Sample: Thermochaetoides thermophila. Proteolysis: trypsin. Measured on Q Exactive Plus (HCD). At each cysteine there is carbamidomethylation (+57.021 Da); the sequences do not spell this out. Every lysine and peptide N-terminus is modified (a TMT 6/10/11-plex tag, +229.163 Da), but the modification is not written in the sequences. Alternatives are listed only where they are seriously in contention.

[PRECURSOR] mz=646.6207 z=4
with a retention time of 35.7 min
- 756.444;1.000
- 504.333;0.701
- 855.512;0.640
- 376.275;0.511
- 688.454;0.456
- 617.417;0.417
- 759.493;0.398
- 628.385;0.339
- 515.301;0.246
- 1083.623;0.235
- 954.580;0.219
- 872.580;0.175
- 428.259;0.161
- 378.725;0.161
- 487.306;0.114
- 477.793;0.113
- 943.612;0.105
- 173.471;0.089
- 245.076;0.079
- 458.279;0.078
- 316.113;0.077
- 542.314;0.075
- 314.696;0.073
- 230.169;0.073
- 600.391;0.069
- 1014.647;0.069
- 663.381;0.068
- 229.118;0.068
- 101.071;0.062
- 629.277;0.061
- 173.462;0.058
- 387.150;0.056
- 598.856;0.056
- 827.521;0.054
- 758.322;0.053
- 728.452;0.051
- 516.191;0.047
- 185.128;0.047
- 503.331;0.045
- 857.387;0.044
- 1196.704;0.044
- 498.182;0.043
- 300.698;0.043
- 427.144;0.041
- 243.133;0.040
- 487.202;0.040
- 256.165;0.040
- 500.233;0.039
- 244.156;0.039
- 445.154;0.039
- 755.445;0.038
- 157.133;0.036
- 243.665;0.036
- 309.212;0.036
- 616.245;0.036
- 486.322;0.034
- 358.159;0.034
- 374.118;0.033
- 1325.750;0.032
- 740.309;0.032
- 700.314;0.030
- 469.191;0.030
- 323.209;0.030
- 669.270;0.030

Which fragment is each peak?
376.275 -> y1, 504.333 -> y2, 617.417 -> y3, 309.212 -> y3++, 688.454 -> y4, 759.493 -> y5, 872.580 -> y6, 943.612 -> y7, 1014.647 -> y8, 458.279 -> b2, 515.301 -> b3, 628.385 -> b4, 756.444 -> b5, 855.512 -> b6, 954.580 -> b7, 1083.623 -> b8, 1196.704 -> b9, 1325.750 -> b10, 486.322 -> y2-H2O, 244.156 -> y2-NH3++, 600.391 -> y3-NH3, 300.698 -> y3-NH3++, 487.306 -> a3, 728.452 -> a5, 827.521 -> a6, 157.133 -> internal-AL-CO, 185.128 -> internal-AL, 229.118 -> internal-VE, 243.133 -> internal-EL, 245.076 -> internal-ED, 256.165 -> internal-AAL, 316.113 -> internal-DEA, 358.159 -> internal-LED, 374.118 -> internal-EDE, 387.150 -> internal-DEAA, 445.154 -> internal-EDEA, 487.202 -> internal-ELED, 101.071 -> imm Q, 230.169 -> intact tag

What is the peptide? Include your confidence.
LN[Deamidated]GLQVVELEDEAALAALQK
Probability: 98%

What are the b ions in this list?
b2, b3, b4, b5, b6, b7, b8, b9 and b10.

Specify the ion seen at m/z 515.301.
The annotation at m/z 515.301 is b3, which stands for the first 3 residues (LNG), charge 1+.

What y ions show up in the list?
y1, y2, y3, y4, y5, y6, y7 and y8.

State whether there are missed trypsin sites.
No missed sites.